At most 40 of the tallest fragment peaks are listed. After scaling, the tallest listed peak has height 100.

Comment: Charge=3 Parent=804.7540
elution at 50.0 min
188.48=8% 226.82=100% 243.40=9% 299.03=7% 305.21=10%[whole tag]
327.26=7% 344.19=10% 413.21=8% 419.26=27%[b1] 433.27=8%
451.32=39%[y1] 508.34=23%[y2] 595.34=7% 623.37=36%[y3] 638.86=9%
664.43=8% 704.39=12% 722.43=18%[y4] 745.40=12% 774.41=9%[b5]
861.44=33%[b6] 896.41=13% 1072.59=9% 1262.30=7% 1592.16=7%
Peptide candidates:
- (tmtpro)-NPGNSSPITSESNTVDGK(tmtpro) - 0.90
Mods: a TMTpro tag on the N-terminus and a TMTpro tag on K18 | Molecular formula: C88[13C]14H168N24[15N]4O38 | Theoretical neutral mass: 2411.2425 Da | Error: -1.0 ppm | Cleavages seen: 7 of 17 | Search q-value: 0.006 | Measured neutral mass: 2411.240 Da | Order not shown by the fragments: P2-S5, P7-T14

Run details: The proteins had been digested by trypsin. The mass spectrometer used for acquisition was Orbitrap Fusion Lumos.